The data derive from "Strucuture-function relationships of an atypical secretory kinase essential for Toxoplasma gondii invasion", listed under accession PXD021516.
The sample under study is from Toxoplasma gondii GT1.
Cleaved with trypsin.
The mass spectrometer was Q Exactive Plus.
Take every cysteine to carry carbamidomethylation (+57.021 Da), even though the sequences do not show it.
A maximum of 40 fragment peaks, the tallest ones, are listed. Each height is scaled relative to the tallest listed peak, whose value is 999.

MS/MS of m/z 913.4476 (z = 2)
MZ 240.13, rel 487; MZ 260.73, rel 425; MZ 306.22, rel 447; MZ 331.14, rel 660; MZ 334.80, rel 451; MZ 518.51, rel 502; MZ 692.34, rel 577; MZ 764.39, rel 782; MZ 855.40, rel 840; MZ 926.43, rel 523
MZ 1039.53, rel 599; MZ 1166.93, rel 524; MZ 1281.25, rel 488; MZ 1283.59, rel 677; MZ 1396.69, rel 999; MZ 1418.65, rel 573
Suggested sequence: LGCVLEDLAYLSEMGR
Confidence in the match: fairly confident
Mods: only the fixed ones; Monoisotopic mass: 1824.8750 Da; Intensity explained: 51%; Backbone bonds with an ion: 7 of 15; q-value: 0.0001; Source protein: Uncharacterized protein (TGGT1_222100, S7UK74); Position in protein: 513-528; Species: Toxoplasma gondii; Precursor neutral mass: 1824.881 Da; Order not fixed by the main ion series: L1-C3, E6-D7, L11-R16
Fragment ions: 331.14 = b3, 692.34 = y6, 855.40 = y7, 926.43 = y8, 1039.53 = y9, 1283.59 = y11, 1396.69 = y12